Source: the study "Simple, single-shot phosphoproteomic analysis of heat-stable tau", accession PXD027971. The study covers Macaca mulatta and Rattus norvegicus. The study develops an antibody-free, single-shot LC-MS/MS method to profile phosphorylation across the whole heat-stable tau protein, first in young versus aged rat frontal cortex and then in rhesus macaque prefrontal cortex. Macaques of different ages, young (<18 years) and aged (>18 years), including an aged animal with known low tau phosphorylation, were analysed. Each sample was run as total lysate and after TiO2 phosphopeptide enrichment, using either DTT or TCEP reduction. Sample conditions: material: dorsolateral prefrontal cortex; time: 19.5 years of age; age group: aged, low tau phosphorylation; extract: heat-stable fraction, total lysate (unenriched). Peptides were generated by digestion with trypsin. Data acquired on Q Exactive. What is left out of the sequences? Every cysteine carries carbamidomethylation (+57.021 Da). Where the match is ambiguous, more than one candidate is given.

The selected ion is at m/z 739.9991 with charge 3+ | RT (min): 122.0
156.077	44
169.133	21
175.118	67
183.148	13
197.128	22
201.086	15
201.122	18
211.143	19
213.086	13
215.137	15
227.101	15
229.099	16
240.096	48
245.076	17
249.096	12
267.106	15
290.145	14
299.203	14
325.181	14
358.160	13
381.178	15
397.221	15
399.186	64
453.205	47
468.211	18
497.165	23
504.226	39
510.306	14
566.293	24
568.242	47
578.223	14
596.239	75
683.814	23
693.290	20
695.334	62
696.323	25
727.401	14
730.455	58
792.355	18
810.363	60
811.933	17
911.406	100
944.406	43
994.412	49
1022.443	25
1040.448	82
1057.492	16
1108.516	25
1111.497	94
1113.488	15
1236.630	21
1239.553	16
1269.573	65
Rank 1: FSM(ox)DVPVSDLAETDEIYDR
Assignment confidence: 99%
Modified residues: oxidation on M3 | Formula: C95H144N22O37S | Intensity explained: 58% | Measured neutral mass: 2216.975 Da | Order not fixed by the main ion series: F1-D4, S8-D9
Fragment annotation:
  175.118 y1
  290.145 y2
  453.205 y3
  566.293 y4
  695.334 y5
  810.363 y6
  911.406 y7
  1040.448 y8
  1111.497 y9
  497.165 b4
  596.239 b5
  693.290 b6
  792.355 b7
  994.412 b9
  1022.443 y8-H2O
  578.223 b5-H2O
  568.242 a5
  169.133 internal VP-CO
  197.128 internal VP
  201.086 internal AE
  245.076 internal DE
  358.160 internal DEI
  399.186 internal PVSD